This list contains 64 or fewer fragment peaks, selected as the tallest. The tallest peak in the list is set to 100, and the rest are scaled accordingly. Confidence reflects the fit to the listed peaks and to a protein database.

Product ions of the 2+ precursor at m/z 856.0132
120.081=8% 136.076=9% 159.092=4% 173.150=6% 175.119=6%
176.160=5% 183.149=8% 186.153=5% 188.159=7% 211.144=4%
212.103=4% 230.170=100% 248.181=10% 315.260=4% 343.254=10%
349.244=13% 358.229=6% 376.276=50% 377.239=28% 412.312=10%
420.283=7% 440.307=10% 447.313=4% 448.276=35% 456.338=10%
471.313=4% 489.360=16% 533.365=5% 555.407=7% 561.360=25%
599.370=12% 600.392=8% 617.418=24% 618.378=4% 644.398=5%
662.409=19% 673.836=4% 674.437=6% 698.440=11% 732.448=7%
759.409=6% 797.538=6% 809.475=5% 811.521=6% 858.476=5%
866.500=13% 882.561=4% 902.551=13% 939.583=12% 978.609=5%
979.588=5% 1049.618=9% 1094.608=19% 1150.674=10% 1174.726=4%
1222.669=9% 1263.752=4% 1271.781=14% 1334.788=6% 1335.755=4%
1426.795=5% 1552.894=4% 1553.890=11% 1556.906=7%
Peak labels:
ion	m/z
y1+ +K[TMT6plex]	376.276
y2+ +I	489.360
y3+ +Q	617.418
y4+ +D	732.448
y6+ +GL	902.551
y7+ +F	1049.618
y8+ +T	1150.674
y9+ +L	1263.752
y10+ +A	1334.788
b1+ +[TMT6plex]-F	377.239
b2+ +A	448.276
b3+ +L	561.360
b4+ +T	662.409
b5+ +F	809.475
b6+ +G	866.500
b7+ +L	979.588
b8+ +D	1094.608
b9+ +Q	1222.669
b10+ +I	1335.755
y3-NH3+	600.392
b4-H2O+	644.398
a1+	349.244
a2+	420.283
a3+	533.365
imm F	120.081
tag ion	230.170
Potential peptides:
1. [TMT6plex]-FALTFGLDQIK[TMT6plex] (50%)
2. [TMT6plex]-FALTFGLDQLK[TMT6plex] (50%)
The sequence fits with Ile and with Leu.
Neutral mass: 1710.012 Da

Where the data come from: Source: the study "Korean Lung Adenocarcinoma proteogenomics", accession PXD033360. This one is from Homo sapiens. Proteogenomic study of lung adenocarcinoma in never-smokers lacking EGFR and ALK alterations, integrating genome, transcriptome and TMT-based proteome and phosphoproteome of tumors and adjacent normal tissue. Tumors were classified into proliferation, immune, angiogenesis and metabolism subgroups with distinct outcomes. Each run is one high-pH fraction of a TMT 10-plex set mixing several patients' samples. Sample details: material: lung tissue; clinical group: never-smoker lung adenocarcinoma without EGFR or ALK alteration; extract: tryptic peptides, high-pH reversed-phase fraction, global proteome; fraction: 4. Peptides were generated by digestion with trypsin. Measured on Q Exactive (HCD).